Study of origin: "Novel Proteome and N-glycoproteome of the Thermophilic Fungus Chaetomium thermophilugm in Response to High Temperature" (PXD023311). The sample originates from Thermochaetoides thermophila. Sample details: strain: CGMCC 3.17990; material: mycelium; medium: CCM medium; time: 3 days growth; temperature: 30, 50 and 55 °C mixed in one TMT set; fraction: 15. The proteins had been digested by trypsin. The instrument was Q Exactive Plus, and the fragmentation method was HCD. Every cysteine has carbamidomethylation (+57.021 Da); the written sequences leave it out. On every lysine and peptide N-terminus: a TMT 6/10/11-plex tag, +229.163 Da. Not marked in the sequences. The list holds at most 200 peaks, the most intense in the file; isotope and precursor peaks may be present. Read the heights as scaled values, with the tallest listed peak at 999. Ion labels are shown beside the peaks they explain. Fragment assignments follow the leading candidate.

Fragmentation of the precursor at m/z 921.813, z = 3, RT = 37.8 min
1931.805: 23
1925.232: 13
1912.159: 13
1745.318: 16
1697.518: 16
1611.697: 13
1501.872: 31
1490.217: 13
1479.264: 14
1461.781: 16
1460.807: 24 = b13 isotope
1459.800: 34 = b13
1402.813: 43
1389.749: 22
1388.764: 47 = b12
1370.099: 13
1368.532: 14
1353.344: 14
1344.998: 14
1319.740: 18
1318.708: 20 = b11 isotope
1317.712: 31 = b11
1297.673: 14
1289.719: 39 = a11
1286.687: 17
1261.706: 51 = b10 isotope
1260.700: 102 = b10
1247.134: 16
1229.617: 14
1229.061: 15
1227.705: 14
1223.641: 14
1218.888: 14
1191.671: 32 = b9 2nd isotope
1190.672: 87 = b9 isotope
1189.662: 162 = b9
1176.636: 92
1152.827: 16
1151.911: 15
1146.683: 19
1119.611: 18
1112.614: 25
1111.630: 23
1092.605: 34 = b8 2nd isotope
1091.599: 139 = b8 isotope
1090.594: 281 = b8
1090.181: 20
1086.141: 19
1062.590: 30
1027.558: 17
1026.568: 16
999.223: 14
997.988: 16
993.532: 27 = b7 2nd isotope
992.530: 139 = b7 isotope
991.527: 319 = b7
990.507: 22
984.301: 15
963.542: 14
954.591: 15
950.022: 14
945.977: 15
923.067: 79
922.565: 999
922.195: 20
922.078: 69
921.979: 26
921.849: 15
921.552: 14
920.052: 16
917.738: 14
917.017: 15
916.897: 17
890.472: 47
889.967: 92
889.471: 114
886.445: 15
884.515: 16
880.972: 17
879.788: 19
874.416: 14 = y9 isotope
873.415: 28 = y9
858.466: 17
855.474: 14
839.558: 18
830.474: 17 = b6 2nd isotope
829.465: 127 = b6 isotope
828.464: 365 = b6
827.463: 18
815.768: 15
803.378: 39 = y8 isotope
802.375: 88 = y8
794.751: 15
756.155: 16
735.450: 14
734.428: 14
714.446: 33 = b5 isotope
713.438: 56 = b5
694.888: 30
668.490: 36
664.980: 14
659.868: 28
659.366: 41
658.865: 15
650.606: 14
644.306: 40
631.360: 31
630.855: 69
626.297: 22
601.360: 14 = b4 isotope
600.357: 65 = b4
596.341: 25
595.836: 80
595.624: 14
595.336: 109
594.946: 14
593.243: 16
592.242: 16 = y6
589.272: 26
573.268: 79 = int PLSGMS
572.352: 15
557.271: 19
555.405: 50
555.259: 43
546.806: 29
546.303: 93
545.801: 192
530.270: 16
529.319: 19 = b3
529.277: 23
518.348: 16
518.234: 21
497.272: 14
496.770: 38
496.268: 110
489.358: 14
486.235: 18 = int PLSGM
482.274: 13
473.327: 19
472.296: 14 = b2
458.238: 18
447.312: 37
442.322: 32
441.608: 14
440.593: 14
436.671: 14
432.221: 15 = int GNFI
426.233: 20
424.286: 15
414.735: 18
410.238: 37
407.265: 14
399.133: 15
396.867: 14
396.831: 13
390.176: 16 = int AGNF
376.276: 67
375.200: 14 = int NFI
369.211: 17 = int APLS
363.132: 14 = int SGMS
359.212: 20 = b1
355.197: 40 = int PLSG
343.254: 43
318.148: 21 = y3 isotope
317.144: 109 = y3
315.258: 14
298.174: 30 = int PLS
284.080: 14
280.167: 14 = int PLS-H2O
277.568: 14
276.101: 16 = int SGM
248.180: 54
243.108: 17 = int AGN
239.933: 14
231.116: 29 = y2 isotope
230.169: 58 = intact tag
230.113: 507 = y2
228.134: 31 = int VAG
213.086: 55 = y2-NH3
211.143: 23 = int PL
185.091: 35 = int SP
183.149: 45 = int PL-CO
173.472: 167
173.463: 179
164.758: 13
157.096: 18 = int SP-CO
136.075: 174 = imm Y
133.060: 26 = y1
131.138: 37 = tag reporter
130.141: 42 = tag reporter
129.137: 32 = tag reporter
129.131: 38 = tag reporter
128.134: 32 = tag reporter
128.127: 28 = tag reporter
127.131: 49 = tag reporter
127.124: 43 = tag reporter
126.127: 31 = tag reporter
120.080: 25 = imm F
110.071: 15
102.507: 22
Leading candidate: ELGAIDYVVAGAAGNFIAPLSGMSPN
Confidence: high, 99%
Modifications: only the fixed ones
Molecular formula: C121[13C]4H196N29[15N]O38S
Monoisotopic mass: 2762.4152 Da
Explained intensity: 47%
Protein's organism: Chaetomium thermophilum
Residues the ladder does not order: G14-I17, P19-L20, S21-M23